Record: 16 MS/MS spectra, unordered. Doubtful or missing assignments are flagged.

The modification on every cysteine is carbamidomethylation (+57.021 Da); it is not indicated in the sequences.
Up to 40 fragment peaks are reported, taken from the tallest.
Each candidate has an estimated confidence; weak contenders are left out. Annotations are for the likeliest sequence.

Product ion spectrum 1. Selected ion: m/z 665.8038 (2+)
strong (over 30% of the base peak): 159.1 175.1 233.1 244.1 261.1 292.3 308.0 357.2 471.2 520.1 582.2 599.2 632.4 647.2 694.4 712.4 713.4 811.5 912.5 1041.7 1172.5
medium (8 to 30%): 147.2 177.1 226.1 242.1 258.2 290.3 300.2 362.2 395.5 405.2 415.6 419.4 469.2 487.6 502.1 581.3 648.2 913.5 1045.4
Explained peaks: none
Interpretation: no confident match
Neutral mass: 1329.593 Da

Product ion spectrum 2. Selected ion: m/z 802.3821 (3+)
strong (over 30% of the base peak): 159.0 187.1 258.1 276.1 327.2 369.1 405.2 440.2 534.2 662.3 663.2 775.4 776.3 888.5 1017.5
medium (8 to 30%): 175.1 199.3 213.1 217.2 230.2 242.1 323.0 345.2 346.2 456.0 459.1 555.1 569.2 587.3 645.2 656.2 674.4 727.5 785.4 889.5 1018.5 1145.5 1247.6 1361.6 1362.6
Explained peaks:
175.1 → y1 +R
276.1 → y2 +T
405.2 → y3 +E
534.2 → y4 +E
662.3 → y5 +Q
775.4 → y6 +L
888.5 → y7 +L
1017.5 → y8 +E
1361.6 → y11 +DTQ
187.1 → b2 +DA
258.1 → b3 +A
345.2 → b4 +S
587.3 → b6 +LE
674.4 → b7 +S
645.2 → y5-NH3
327.2 → b4-H2O
440.2 → b5-H2O
569.2 → b6-H2O
785.4 → b8-H2O
159.0 → a2
230.2 → a3
1145.5 → y20++ or y9
663.2 → y5 isotope
776.3 → y6 isotope
889.5 → y7 isotope
1018.5 → y8 isotope
Interpretation: DAASLESQ[Deamidated]LQDTQELLQEETR 0.40; alternatively DAASLESQLQ[Deamidated]DTQELLQEETR 0.30; alternatively DAASLESQLQDTQ[Deamidated]ELLQEETR 0.25
Species: Homo sapiens
Neutral mass: 2404.124 Da

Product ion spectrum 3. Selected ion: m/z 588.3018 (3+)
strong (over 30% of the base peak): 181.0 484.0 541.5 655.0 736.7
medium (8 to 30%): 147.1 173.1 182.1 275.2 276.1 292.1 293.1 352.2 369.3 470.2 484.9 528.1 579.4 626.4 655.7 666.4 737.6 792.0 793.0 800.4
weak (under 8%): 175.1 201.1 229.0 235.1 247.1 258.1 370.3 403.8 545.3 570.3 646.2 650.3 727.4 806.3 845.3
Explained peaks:
175.1 → y1 +R
369.3 → y3 +PP
470.2 → y4 +T
666.4 → y6 +PV
484.0 → y9++ +SGR
541.5 → y10++ +N[Deamidated]
626.4 → y12++ +GL
655.0 → y13++ +G
736.7 → y14++ +Y
800.4 → y15++ +Q
292.1 → b2 +YQ
352.2 → y3-NH3
727.4 → y14-H2O++
275.2 → b2-NH3
Interpretation: YQYGGLN[Deamidated]SGRPVTPPR 0.90
Mods: deamidation on N7
Theoretical neutral mass: 1761.8798 Da
Error: +2.1 ppm
Species: Homo sapiens
Neutral mass: 1761.884 Da

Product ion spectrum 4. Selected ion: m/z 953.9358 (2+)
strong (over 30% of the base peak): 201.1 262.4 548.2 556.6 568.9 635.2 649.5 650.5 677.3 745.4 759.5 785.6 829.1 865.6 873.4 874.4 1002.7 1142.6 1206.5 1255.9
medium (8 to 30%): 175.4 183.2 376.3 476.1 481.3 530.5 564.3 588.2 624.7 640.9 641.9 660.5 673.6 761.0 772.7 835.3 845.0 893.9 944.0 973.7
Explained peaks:
376.3 → y3 +NSR
548.2 → y5 +TA
677.3 → y6 +Q[Deamidated]
873.4 → y8 +PV
1206.5 → y11 +GM[Oxidation]E
660.5 → y12++ +L
201.1 → b2 +AE
588.2 → b5 +LNC
845.0 → y15-H2O++
183.2 → b2-H2O
Interpretation: AELNCLGM[Oxidation]EPVQ[Deamidated]TANSR 0.95
Mods: oxidation on M8 and deamidation on Q12
Theoretical neutral mass: 1905.8561 Da
Error: +0.5 ppm
Species: Homo sapiens
Neutral mass: 1905.857 Da

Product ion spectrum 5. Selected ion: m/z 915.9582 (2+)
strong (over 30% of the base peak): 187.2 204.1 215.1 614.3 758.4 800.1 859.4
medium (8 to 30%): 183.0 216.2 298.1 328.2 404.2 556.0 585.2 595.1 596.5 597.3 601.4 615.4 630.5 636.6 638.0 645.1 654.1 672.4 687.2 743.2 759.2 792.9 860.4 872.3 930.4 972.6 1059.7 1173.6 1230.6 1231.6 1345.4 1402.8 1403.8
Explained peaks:
204.1 → y2 +GK
404.2 → y4 +AQ[Deamidated]
614.3 → y6 +PL
758.4 → y8 +GS
859.4 → y9 +T
930.4 → y10 +A
1059.7 → y11 +E
1173.6 → y13 +GG
1230.6 → y14 +G
1402.8 → y16 +GD
215.1 → b2 +TL
328.2 → b3 +L
601.4 → b6 +TGD
972.6 → b11
800.1 → y18-H2O++
187.2 → a2
759.2 → y8 isotope
860.4 → y9 isotope
1403.8 → y16 isotope
Interpretation: TLLTGDGGGEATGSPLAQ[Deamidated]GK 0.98
Mods: deamidation on Q18
Theoretical neutral mass: 1829.9007 Da
Error: +0.6 ppm
Species: Homo sapiens
Neutral mass: 1829.902 Da

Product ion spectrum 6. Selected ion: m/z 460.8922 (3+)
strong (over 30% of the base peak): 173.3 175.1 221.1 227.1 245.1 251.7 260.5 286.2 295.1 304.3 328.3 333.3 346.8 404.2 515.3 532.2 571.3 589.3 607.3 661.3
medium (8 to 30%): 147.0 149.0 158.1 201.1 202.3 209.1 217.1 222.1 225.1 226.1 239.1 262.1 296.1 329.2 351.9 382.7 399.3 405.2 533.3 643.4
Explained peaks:
175.1 → y1 +R
262.1 → y2 +S
333.3 → y3 +A
404.2 → y4 +A
532.2 → y5 +Q
661.3 → y6 +Q[Deamidated]
209.1 → b2 +HA
217.1 → b4++ +HS
607.3 → b6 +SS
304.3 → b6++
643.4 → y6-H2O
351.9 → b7-H2O++
533.3 → y5 isotope
Interpretation: HAHSSSLQ[Deamidated]QAASR 0.60; alternatively HAHSSSLQQ[Deamidated]AASR 0.35
Species: Homo sapiens
Neutral mass: 1379.655 Da

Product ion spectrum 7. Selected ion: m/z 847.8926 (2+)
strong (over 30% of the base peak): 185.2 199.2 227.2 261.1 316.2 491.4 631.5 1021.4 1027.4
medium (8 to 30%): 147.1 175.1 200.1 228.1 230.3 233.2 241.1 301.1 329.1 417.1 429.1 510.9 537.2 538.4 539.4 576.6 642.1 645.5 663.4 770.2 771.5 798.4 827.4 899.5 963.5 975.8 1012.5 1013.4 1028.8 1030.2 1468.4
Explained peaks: none
Interpretation: no reliable match
Neutral mass: 1693.771 Da

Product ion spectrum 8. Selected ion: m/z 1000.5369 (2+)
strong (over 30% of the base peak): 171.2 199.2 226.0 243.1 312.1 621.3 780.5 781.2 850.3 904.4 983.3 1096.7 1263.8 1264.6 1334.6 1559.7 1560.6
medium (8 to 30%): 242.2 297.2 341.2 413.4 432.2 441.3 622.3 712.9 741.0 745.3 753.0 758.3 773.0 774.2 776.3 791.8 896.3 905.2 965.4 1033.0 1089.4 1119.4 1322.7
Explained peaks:
432.2 → y4
904.4 → y10
1119.4 → y12 +SQ
1263.8 → y14 +GS
1334.6 → y15 +A
1559.7 → y17 +PQ
780.5 → y17++
199.2 → b2 +VV
312.1 → b3 +L
441.3 → b4 +Q[Deamidated]
1096.7 → b11
758.3 → y8-H2O
171.2 → a2
413.4 → a4
776.3 → y8 or b8-H2O
905.2 → y10 isotope
1264.6 → y14 isotope
1560.6 → y17 isotope
Interpretation: VVLQ[Deamidated]PQAGSSQGASSGLSVVK 0.95
Mods: deamidation on Q4
Theoretical neutral mass: 1999.0586 Da
Error: +0.3 ppm
Species: Homo sapiens
Neutral mass: 1999.059 Da

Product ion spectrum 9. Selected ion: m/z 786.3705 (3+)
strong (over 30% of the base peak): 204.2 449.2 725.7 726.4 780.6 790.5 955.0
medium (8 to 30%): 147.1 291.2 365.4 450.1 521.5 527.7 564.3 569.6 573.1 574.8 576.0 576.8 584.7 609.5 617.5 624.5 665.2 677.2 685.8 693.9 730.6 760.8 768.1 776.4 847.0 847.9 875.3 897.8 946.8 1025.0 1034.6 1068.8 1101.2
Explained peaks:
147.1 → y1 +K
204.2 → y2 +G
291.2 → y3 +S
449.2 → y5 +SA
564.3 → y6 +N[Deamidated]
665.2 → y7 +T
1101.2 → y20++
576.8 → b9++
790.5 → b13++
847.0 → b14++ +I
897.8 → b15++ +T
955.0 → b16++ +N[Deamidated]
1025.0 → b18-H2O++
725.7 → y14++ or b12++
780.6 → prec-H2O+++
Interpretation: RHAEQERDELADEITN[Deamidated]SASGK 0.85; alternatively anything else 0.15
Mods: deamidation on N16
Theoretical neutral mass: 2356.0891 Da
Error: +0.2 ppm
Species: Homo sapiens
Neutral mass: 2356.090 Da

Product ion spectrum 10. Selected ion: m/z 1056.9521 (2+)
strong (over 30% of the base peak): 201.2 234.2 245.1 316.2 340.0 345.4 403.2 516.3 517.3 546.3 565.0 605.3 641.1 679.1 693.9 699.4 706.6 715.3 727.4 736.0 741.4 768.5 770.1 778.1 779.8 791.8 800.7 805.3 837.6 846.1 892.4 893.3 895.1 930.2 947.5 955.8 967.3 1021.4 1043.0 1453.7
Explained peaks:
234.2 → y2 +SK
605.3 → y5 +NEQ
892.4 → y8 +GTE
1021.4 → y9 +Q[Deamidated]
201.2 → b2 +IS
316.2 → b3 +D
516.3 → b5 +EA
Interpretation: ISDEANSNFNQ[Deamidated]GTENEQSK 0.55; alternatively ISDEANSN[Deamidated]FNQGTENEQSK 0.10; alternatively ISDEANSNFN[Deamidated]QGTENEQSK 0.10; alternatively ISDEAN[Deamidated]SNFNQGTENEQSK 0.05; alternatively anything else 0.20
Species: Homo sapiens
Neutral mass: 2111.890 Da

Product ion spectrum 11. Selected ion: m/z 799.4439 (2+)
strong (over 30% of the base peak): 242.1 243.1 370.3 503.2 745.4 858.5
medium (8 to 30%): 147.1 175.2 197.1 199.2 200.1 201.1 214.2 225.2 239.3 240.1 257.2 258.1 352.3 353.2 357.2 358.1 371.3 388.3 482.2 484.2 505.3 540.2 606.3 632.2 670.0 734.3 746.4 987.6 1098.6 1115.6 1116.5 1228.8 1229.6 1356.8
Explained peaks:
147.1 → y1 +K
388.3 → y3 +LQ
503.2 → y4 +D
632.2 → y5 +Q[Deamidated]
745.4 → y6 +L
858.5 → y7 +I
987.6 → y8 +E
1115.6 → y9 +Q
1228.8 → y10 +L
1356.8 → y11 +Q
242.1 → b2 +IQ
370.3 → b3 +Q
257.2 → y2-H2O
1098.6 → y9-NH3
670.0 → y11-H2O++
225.2 → b2-NH3
352.3 → b3-H2O
353.2 → b3-NH3
214.2 → a2
746.4 → y6 isotope
1116.5 → y9 isotope
1229.6 → y10 isotope
Interpretation: IQQLQEILQ[Deamidated]DLQK 0.99
Mods: deamidation on Q9
Theoretical neutral mass: 1596.8723 Da
Error: +0.6 ppm
Species: Homo sapiens
Neutral mass: 1596.873 Da

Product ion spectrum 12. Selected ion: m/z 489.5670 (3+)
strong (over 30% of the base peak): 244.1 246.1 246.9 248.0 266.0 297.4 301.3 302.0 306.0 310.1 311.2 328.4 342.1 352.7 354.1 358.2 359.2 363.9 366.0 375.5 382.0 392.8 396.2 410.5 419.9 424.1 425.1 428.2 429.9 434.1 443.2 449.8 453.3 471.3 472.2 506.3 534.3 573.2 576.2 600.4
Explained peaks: none
Interpretation: unidentified
Neutral mass: 1465.679 Da

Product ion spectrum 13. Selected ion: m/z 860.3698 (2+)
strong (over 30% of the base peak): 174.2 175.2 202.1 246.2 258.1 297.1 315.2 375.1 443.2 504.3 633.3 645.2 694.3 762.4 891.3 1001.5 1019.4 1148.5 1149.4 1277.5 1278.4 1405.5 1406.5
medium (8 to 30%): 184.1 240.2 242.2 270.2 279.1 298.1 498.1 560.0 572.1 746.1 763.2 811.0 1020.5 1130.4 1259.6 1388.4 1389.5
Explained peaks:
175.2 → y1 +R
246.2 → y2 +A
375.1 → y3 +E
504.3 → y4 +E
633.3 → y5 +E
762.4 → y6 +E
891.3 → y7 +E
1019.4 → y8 +Q
1148.5 → y9 +Q[Deamidated]
1277.5 → y10 +E
1405.5 → y11 +Q
202.1 → b2 +NS
315.2 → b3 +L
443.2 → b4 +Q
572.1 → b5 +E
1130.4 → y9-H2O
1388.4 → y11-NH3
184.1 → b2-H2O
297.1 → b3-H2O
174.2 → a2
763.2 → y6 isotope
1020.5 → y8 isotope
1149.4 → y9 isotope
1278.4 → y10 isotope
1406.5 → y11 isotope
Interpretation: NSLQEQ[Deamidated]QEEEEEAR 0.75; alternatively NSLQEQQ[Deamidated]EEEEEAR 0.25
Species: Homo sapiens
Neutral mass: 1718.725 Da

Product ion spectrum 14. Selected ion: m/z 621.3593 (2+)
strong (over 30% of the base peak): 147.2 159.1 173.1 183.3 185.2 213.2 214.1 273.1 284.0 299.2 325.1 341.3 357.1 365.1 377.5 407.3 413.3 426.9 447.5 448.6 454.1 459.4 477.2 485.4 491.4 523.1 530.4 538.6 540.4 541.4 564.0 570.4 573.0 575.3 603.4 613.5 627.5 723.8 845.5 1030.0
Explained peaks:
147.2 → y1 +K
845.5 → y8
213.2 → b2 +IV
185.2 → a2
Interpretation: IVAINGIALDN[Deamidated]K 0.25; alternatively IVAIN[Deamidated]GIALDNK 0.05; alternatively anything else 0.70
Neutral mass: 1240.704 Da

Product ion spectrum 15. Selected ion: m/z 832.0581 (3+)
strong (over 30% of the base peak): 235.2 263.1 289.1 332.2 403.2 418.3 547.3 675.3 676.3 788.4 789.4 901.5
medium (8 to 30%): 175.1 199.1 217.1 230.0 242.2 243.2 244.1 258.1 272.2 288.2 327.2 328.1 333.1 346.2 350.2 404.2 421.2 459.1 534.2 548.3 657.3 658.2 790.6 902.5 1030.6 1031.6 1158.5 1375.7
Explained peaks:
175.1 → y1 +R
289.1 → y2 +N
418.3 → y3 +E
547.3 → y4 +E
675.3 → y5 +Q
788.4 → y6 +L
901.5 → y7 +L
1030.6 → y8 +E
1158.5 → y9 +Q
263.1 → b2 +DF
350.2 → b3 +S
421.2 → b4 +A
534.2 → b5 +L
272.2 → y2-NH3
657.3 → y5-H2O
658.2 → y5-NH3
403.2 → b4-H2O
235.2 → a2
332.2 → b6++ or b3-H2O
404.2 → b4-H2O isotope
548.3 → y4 isotope
676.3 → y5 isotope
789.4 → y6 isotope
902.5 → y7 isotope
1031.6 → y8 isotope
Interpretation: DFSALESQLQ[Deamidated]DTQELLQEENR 0.35; alternatively DFSALESQ[Deamidated]LQDTQELLQEENR 0.25; alternatively DFSALESQLQDTQ[Deamidated]ELLQEENR 0.20; alternatively anything else 0.20
Species: Homo sapiens
Neutral mass: 2493.152 Da

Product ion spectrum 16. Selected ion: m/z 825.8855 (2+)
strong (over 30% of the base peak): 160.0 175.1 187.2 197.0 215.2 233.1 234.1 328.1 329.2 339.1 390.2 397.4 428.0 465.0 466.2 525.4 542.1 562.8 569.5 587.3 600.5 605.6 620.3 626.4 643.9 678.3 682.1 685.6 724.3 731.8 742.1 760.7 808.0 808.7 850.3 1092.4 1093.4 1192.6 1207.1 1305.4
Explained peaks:
234.1 → y2 +SK
390.2 → y4 +GV
1092.4 → y11
1305.4 → y13 +NV
233.1 → b2 +MT
328.1 → b3-H2O
1093.4 → y11 isotope
Interpretation: MTLNVGGETENN[Deamidated]GVSK 0.85; alternatively anything else 0.15
Mods: deamidation on N12
Theoretical neutral mass: 1649.7567 Da
Error: -0.1 ppm
Species: Homo sapiens
Neutral mass: 1649.756 Da

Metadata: Taxonomy: Homo sapiens. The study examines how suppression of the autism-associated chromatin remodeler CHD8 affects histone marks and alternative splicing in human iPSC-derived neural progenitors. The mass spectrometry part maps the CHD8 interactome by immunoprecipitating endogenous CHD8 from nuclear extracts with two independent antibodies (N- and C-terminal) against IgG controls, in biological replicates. Experimental condition: strain: iPSC-derived neural progenitor line GM8330-8; material: nuclear fraction; treatment: CHD8 immunoprecipitation (antibody NB100-60418, C-terminal); extract: co-immunoprecipitate, in-gel trypsin digest. Protease for the digest: trypsin. Instrument and fragmentation method: Orbitrap Fusion, HCD. Fragment masses are of low resolution, good to about 0.5 m/z.